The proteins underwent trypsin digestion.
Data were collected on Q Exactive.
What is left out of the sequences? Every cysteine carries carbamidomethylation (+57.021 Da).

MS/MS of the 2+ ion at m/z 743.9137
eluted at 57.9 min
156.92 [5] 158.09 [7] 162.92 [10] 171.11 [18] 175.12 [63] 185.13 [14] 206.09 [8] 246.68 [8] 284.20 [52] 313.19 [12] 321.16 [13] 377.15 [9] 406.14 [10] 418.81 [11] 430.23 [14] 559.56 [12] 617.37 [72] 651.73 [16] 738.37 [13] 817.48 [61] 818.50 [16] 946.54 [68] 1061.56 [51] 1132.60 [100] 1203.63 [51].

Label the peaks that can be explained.
158.09 → y1-NH3
171.11 → b2
175.12 → y1
185.13 → int(LA)
284.20 → b3
617.37 → y6
817.48 → y8
946.54 → y9
1061.56 → y10
1132.60 → y11
1203.63 → y12

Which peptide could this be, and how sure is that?
GILAADESIGSLGKR [0.99]

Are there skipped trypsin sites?
n = 1; after K14.